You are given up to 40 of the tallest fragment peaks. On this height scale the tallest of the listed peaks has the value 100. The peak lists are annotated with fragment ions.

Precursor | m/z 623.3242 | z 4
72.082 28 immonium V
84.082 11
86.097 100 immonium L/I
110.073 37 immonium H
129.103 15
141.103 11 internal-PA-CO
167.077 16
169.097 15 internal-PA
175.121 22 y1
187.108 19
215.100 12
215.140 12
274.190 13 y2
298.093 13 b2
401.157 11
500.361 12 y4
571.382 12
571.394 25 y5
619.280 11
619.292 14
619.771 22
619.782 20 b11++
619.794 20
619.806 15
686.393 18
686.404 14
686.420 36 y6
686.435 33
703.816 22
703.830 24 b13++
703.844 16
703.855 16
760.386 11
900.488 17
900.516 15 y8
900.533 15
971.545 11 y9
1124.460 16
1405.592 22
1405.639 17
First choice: HC(cam)N(deam)GADRAELLPAIADVDAILVR (confidence 0.75); or anything else (confidence 0.25)
Precursor neutral mass: 2489.268 Da

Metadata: The sample was taken from Streptomyces globisporus. Experimental condition: material: mycelium; setting: rhizosphere isolate of wild medicinal plants; medium: ISP-4 broth; time: 3 days growth; extract: intracellular proteins, tryptic digest. Digestion of the proteins employed trypsin. Spectrometer: TripleTOF 5600.